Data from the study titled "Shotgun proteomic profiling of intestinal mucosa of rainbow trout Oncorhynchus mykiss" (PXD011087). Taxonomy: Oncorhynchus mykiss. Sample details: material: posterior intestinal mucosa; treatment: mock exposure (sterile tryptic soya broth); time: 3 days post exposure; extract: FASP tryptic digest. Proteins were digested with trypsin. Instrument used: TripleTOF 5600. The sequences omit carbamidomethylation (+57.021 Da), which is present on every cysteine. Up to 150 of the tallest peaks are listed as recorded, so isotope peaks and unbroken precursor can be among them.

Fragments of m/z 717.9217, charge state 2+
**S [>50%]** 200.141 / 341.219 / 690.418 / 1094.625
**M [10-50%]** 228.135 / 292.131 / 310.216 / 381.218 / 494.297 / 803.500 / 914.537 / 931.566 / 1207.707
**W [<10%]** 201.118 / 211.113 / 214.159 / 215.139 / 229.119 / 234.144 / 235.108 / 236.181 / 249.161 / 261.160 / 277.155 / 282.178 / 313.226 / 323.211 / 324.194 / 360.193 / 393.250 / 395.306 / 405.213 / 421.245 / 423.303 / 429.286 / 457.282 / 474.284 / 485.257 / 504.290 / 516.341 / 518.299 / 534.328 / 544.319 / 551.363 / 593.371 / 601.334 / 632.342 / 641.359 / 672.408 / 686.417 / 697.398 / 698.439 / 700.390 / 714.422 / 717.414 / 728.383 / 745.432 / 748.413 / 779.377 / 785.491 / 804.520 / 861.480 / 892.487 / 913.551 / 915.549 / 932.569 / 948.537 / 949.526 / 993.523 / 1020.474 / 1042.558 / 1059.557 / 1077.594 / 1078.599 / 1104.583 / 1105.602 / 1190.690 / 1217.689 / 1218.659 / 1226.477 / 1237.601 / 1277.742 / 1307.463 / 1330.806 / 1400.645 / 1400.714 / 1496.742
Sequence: NLIYQLPVIFSK (almost certain, 99%)
Cleavages seen: 9 of 11
Assignments: [(1094.625, "y9"), (690.418, "y6"), (200.141, "a2"), (341.219, "b3"), (228.135, "b2"), (803.500, "y7"), (1207.707, "y10"), (931.566, "y8"), (381.218, "y3"), (494.297, "y4"), (292.131, "YQ internal"), (914.537, "y8-NH3"), (310.216, "LPV internal"), (405.213, "IYQ internal"), (323.211, "b3-H2O"), (324.194, "b3-NH3"), (234.144, "y2"), (249.161, "IY-CO internal"), (457.282, "y8-H2O++"), (313.226, "a3"), (277.155, "IY internal"), (632.342, "b5"), (672.408, "y6-H2O"), (593.371, "y5"), (745.432, "b6"), (785.491, "y7-H2O"), (518.299, "LIYQ internal"), (932.569, "y8 iso1"), (913.551, "y8-H2O"), (915.549, "y8-NH3 iso1"), (1190.690, "y10-NH3"), (504.290, "b4"), (261.160, "IF internal"), (393.250, "y7-H2O++"), (235.108, "FS internal"), (1077.594, "y9-NH3"), (1078.599, "y9-NH3 iso1")]